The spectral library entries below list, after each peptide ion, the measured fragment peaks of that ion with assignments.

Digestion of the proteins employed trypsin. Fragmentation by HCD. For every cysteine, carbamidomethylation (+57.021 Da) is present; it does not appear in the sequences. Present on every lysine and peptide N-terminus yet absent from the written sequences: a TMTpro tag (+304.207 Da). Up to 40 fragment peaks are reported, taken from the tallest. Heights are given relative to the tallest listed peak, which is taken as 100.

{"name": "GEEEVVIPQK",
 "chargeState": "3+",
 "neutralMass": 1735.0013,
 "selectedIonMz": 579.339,
 "mz_array": [102.054, 226.117, 230.169, 270.107, 274.689, 281.186, 305.213, 323.223, 330.204, 338.717, 355.067, 357.065, 375.184, 388.286, 395.259, 424.717, 451.317, 475.001, 475.281, 491.276, 546.354, 546.630, 548.370, 561.365, 562.349, 565.360, 620.318, 675.425, 676.428, 721.365, 748.357, 749.360, 753.346, 789.511, 820.433, 847.425, 848.427, 919.500, 947.495, 1060.579],
 "intensity_array": [3, 6, 6, 6, 4, 3, 6, 2, 7, 51, 3, 5, 6, 4, 2, 6, 42, 3, 3, 5, 3, 9, 15, 4, 10, 4, 9, 3, 100, 3, 3, 75, 4, 5, 5, 3, 79, 3, 59, 11],
 "assignment": ["E immonium", "int(PQ)", "", "", "", "", "intact tag", "", "y3-NH3^2+", "y3^2+", "", "", "", "", "y4^2+", "", "y1", "", "", "b2", "", "", "", "y2-H2O", "y2-NH3", "", "b3", "", "y3", "a4", "", "b4", "", "y4", "a5", "", "b5", "a6", "b6", "b7"]}
Conf.: 0.99

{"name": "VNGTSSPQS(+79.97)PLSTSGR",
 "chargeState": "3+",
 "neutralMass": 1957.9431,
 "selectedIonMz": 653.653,
 "mz_array": [226.117, 280.164, 295.138, 315.696, 319.171, 333.207, 355.691, 359.196, 364.205, 373.210, 393.115, 393.707, 404.281, 420.218, 448.730, 497.749, 506.262, 507.249, 518.323, 555.250, 575.344, 604.808, 620.333, 635.380, 648.396, 658.381, 676.391, 717.385, 745.412, 763.422, 786.406, 822.459, 832.443, 850.454, 884.382, 897.438, 914.463, 1011.515, 1109.491, 1144.583],
 "intensity_array": [24, 10, 26, 11, 11, 14, 8, 9, 14, 10, 15, 27, 32, 22, 7, 11, 21, 57, 19, 41, 28, 18, 17, 7, 8, 10, 35, 100, 29, 37, 46, 22, 41, 68, 10, 13, 22, 50, 12, 8],
 "assignment": ["int(PQ)", "", "", "", "y3", "", "", "y7^2+", "", "", "int(PQS(+79.97))", "y8-H3PO4^2+", "b1", "y4", "", "", "y10-H3PO4^2+", "y5", "b2", "y10^2+", "b3", "", "y6", "", "a4", "b4-H2O", "b4", "y7", "b5-H2O", "b5", "y8-H3PO4", "a6", "b6-H2O", "b6", "y8", "", "y9-H3PO4", "y10-H3PO4", "y10", "b9-H3PO4"]}
Conf.: 0.99